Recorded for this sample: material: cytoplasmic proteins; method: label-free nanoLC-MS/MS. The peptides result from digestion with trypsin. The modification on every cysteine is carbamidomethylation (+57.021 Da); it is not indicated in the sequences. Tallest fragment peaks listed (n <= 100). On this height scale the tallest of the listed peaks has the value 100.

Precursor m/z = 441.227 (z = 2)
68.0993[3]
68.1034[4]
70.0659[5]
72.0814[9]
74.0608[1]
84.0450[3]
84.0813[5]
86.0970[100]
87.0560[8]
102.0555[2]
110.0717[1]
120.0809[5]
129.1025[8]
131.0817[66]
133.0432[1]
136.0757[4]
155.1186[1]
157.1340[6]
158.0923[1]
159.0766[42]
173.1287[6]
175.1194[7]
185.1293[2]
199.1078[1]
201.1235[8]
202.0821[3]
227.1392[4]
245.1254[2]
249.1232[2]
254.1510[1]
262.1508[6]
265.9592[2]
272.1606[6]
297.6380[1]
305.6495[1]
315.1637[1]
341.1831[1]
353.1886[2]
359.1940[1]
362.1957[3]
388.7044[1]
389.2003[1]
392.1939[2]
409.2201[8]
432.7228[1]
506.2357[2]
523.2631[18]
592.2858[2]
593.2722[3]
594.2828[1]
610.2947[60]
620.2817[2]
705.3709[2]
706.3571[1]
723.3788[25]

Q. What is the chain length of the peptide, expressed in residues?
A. Residues: 8.

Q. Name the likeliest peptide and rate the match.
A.
1. SALSNFSR - high

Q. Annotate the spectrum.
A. 86.0970 = imm. L/I, 87.0560 = imm. N, 120.0809 = imm. F, 131.0817 = a2, 157.1340 = internal AL-CO, 158.0923 = y1-NH3, 159.0766 = b2, 173.1287 = internal LS-CO, 175.1194 = y1, 185.1293 = internal AL, 201.1235 = internal LS, 202.0821 = internal SN, 245.1254 = y2-NH3, 254.1510 = b3-H2O, 262.1508 = y2, 272.1606 = b3, 305.6495 = y5(2+), 315.1637 = internal LSN, 341.1831 = b4-H2O, 353.1886 = y6-H2O(2+), 359.1940 = b4, 362.1957 = y6(2+), 388.7044 = y7-H2O(2+), 389.2003 = y7-NH3(2+), 392.1939 = y3-NH3, 409.2201 = y3, 506.2357 = y4-NH3, 523.2631 = y4, 592.2858 = y5-H2O, 593.2722 = y5-NH3, 610.2947 = y5, 705.3709 = y6-H2O, 706.3571 = y6-NH3, 723.3788 = y6

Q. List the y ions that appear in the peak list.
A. y1, y2, y3, y4, y5 and y6.